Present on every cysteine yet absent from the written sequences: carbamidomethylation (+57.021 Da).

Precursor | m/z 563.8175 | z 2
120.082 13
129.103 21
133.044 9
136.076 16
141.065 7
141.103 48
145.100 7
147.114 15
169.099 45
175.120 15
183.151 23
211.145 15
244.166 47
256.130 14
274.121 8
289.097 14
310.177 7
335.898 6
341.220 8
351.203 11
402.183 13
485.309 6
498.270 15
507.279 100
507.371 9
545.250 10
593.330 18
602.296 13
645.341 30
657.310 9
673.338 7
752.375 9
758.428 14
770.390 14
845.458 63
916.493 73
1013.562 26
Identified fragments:
147.11,y1
244.17,y2
485.31,y4
645.34,y5
758.43,y6
845.46,y7
916.49,y8
507.28,y9++
211.15,b2
770.39,b7
129.10,y1-H2O
498.27,y9-H2O++
351.20,b4-H2O
752.38,b7-H2O
183.15,a2
141.10,PA-CO internal
169.10,PA internal
256.13,PAS internal
274.12,IC internal
289.10,CQ internal
402.18,ICQ internal
657.31,PASICQ internal
133.04,imm. C(cam)
Suggested sequence: IPASICQLPK (confidence 0.99)
PTMs: only the fixed ones
Formula: C50H87N13O14S
Calculated monoisotopic mass: 1125.6216 Da
Precursor mass error: -1.0 ppm
Matched intensity: 79%
Bonds covered: 9 of 9
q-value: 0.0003
Order taken from the database: none

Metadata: The biological material was derived from Arabidopsis thaliana. The digest was prepared with trypsin. MS instrument: Orbitrap Exploris 480 | fragmentation: HCD.